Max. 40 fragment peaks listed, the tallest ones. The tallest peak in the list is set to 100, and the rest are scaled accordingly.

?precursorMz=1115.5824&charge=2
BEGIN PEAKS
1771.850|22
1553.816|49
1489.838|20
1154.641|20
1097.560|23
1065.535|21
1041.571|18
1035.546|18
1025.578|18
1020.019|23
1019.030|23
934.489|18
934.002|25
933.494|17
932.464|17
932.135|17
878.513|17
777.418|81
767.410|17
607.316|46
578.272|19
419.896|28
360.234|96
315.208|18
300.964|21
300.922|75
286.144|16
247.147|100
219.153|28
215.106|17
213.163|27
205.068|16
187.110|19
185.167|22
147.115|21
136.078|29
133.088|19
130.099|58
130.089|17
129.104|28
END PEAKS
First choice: VFLVCDPGM(ox)VQFGYADLVIK - 85%; else VFLVCDP(ox)GMVQFGYADLVIK - 5%
Monoisotopic mass: 2229.1214 Da; Precursor mass error: +12.9 ppm; Explained intensity: 43%; Cleavages seen: 7 of 19; Species: Carnobacterium maltaromaticum; Observed mass: 2229.150 Da; Residues whose order the peaks leave open: V1-F2, C5-D6, P7-Q11, G13-I19
Identified fragments, taking the likeliest candidate: 247.15 = b2, 360.23 = b3, 777.42 = y14²⁺, 1553.82 = y14, 136.08 = imm. Y, 129.10 = y1-H2O, 219.15 = a2, 1771.85 = y16, 147.12 = y1, 1025.58 = y9, 130.09 = y1-NH3, 878.51 = y8

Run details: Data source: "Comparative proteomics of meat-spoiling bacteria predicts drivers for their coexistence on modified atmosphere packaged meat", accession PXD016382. Experimental condition: material: bacterial cells; medium: meat simulation medium; time: exponential growth phase. The protease used was trypsin. Instrument: Q Exactive HF-X, HCD.